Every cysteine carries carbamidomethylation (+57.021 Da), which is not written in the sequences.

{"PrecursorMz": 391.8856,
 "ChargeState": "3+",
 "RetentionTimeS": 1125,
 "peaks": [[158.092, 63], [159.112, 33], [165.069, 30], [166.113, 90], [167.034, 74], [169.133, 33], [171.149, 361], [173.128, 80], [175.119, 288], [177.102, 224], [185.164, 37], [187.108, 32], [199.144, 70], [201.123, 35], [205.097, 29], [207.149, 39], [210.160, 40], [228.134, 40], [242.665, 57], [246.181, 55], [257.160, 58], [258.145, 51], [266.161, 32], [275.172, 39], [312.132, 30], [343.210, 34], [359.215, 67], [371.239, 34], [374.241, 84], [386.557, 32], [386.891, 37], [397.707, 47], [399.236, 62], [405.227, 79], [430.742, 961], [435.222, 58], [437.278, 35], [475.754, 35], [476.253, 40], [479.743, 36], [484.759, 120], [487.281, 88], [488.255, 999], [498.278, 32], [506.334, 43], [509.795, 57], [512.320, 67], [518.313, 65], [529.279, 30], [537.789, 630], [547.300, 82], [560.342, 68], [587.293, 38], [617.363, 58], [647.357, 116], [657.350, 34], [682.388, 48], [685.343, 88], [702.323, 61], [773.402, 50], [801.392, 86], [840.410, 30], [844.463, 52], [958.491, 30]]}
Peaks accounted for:
y1 +R	175.119
y3 +MV	405.227
y4 +I	518.313
y5 +E	647.357
y7²⁺ +GR	430.742
y8²⁺ +D	488.255
y9²⁺ +V	537.789
b2 +VV	199.144
y1-NH3	158.092
y2-NH3	257.160
y8-NH3²⁺	479.743
y9-NH3²⁺	529.279
a2	171.149
internal REI	399.236
Suggested sequence: VVDGREIMVR
Certainty: secure, 99%
Molecular formula: C49H88N16O15S
Mass error: +1.2 ppm
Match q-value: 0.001
Precursor neutral mass: 1172.635 Da
Residues whose order the peaks leave open: G4-R5, M8-V9

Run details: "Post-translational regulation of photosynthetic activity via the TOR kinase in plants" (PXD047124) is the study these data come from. Material from Nicotiana benthamiana was analysed. Recorded for this sample: material: leaf. The digest was prepared with trypsin. Note that the data were acquired on Q Exactive with HCD fragmentation.